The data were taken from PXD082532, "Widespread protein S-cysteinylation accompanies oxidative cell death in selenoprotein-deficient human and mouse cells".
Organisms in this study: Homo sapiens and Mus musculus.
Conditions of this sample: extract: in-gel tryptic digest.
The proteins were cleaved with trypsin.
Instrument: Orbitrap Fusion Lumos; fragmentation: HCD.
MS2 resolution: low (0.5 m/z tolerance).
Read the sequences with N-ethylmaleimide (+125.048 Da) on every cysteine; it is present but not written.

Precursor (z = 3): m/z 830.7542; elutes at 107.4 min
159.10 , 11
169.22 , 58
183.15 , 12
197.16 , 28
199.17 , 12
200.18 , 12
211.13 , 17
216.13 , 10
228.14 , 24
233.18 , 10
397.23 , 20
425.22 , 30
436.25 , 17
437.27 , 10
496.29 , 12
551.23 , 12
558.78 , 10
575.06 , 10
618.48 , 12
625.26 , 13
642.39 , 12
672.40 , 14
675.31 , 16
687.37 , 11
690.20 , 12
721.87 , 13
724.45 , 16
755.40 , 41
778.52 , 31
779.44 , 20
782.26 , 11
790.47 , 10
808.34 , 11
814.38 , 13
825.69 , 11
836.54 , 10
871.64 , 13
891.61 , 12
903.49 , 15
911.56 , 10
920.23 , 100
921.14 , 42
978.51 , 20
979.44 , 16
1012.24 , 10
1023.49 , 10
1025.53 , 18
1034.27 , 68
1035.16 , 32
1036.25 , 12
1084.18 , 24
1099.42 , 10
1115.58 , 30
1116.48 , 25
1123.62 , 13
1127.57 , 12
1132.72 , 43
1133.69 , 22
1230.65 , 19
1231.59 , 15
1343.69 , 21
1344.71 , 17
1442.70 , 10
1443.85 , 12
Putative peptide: INPVCPADLVIDHSIQVDFNR
Confidence in the match: high, 99%
Modifications: only the fixed ones
Molecular formula: C110H172N30O34S
Precursor mass error: +1.4 ppm
Matched intensity: 43%
Observed mass: 2489.241 Da
Residues the ladder does not order: I1-N2, P3-V4, A7-L9, I15-V17, F19-R21
Explained peaks:
ion	m/z
y16²⁺	920.23
y17²⁺	1034.27
y19³⁺	755.40
y13²⁺ or y6	778.52
y9	1115.58
y9+i	1116.48
b2	228.14
y11	1343.69
y8	978.51
y10	1230.65
y3	436.25
b2-NH3	211.13
y11+i	1344.71
y8+i	979.44
y10+i	1231.59
y11²⁺	672.40
y12²⁺	721.87
y15²⁺	871.64
y7	891.61
y4	551.23
y12	1442.70